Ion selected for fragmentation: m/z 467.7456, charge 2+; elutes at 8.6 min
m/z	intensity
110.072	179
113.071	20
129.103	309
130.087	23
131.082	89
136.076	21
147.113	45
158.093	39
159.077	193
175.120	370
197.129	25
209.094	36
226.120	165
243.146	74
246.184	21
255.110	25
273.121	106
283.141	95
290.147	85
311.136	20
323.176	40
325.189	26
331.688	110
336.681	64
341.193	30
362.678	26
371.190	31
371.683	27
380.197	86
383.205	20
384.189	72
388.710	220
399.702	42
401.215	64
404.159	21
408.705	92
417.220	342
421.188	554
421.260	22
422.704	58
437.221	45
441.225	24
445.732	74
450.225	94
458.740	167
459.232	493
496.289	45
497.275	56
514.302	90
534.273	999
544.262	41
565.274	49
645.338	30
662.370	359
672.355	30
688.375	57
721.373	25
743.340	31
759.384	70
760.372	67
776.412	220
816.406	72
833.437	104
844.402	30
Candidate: TGNKLMDR 99%
Chemical formula: C37H67N13O13S
Monoisotopic mass: 933.4702 Da
Mass error: +6.9 ppm
Matched intensity: 76%
Cleavages seen: 7 of 7
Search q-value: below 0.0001
From protein: A-type ATP synthase subunit A (atpA, Q6LYE7)
Position in protein: 281-288
Order not fixed by the main ion series: none
Ions assigned:
175.12,y1 +R
290.15,y2 +D
421.19,y3 +M
534.27,y4 +L
662.37,y5 +K
331.69,y5²⁺
776.41,y6 +N
388.71,y6²⁺
833.44,y7 +G
417.22,y7²⁺
159.08,b2 +TG
273.12,b3 +N
401.22,b4 +K
514.30,b5 +L
645.34,b6 +M
323.18,b6²⁺
760.37,b7 +D
158.09,y1-NH3
404.16,y3-NH3
759.38,y6-NH3
380.20,y6-NH3²⁺
816.41,y7-NH3
408.71,y7-NH3²⁺
255.11,b3-H2O
383.21,b4-H2O
384.19,b4-NH3
496.29,b5-H2O
497.28,b5-NH3
743.34,b7-NH3
371.68,b7-H2O²⁺
131.08,a2
458.74,precursor-H2O²⁺
459.23,precursor-NH3²⁺
243.15,internal NK

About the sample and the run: The study covers Nitratidesulfovibrio vulgaris str. Hildenborough and Methanococcus maripaludis S2. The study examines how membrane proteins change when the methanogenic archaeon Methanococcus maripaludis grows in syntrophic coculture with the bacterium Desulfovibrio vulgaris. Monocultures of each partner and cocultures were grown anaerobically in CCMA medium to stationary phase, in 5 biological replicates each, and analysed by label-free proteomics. Sample conditions: material: whole cells; medium: CCMA medium, anaerobic, 37 °C; time: stationary phase. The peptides result from digestion with trypsin. Setup: Orbitrap Exploris 480, HCD.